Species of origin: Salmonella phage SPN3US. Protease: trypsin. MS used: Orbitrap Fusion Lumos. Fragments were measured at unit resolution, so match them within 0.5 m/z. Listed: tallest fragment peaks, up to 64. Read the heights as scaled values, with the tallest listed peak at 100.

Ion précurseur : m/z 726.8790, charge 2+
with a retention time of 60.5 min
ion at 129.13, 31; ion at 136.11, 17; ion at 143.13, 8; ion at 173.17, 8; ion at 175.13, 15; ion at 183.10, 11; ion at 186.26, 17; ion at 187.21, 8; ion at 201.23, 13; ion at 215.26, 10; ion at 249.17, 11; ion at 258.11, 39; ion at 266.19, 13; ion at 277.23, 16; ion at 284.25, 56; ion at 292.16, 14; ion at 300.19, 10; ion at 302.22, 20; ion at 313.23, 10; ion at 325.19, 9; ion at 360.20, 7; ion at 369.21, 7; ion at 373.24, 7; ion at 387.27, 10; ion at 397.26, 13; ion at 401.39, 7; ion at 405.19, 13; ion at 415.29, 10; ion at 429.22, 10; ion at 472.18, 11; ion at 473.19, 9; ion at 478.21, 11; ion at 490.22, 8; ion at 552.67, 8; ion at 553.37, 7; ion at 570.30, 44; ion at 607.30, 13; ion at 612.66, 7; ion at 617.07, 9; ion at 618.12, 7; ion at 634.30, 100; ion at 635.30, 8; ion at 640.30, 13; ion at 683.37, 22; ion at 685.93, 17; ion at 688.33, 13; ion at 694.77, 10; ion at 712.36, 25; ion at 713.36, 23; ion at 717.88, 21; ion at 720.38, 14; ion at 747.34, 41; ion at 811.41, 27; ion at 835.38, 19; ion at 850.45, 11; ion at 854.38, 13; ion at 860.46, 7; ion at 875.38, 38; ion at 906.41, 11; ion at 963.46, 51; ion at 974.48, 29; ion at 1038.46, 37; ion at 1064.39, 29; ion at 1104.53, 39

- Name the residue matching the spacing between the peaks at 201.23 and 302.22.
  The gap equals 100.99 and corresponds to threonine (T), which has a residue mass of 101.05.

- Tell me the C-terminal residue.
  Arginine, i.e. R.

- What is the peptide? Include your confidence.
  LSTLYQLPSM[Oxidation]QR
Confidence: confident, 99%

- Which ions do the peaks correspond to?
  y_1+ 175.13; y_5+ 634.30; y_6+ 747.34; y_7+ 875.38; y_8+ 1038.46; b_2+ 201.23; b_3+ 302.22; b_4+ 415.29; b_2-H2O+ 183.10; b_3-H2O+ 284.25; b_4-H2O+ 397.26; b_6-H2O+ 688.33; a_2+ 173.17; a_4+ 387.27; precursor-H2O++ 717.88; imm. Y 136.11; y_5+ isotope 635.30

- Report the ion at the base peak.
  The ion at m/z 634.30 is y_5+, corresponding to the last 5 residues (PSMQR), charge 1+.

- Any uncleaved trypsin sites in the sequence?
  None present.

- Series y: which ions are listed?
  y1, y5, y6, y7 and y8.

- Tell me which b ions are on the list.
  b2, b3 and b4.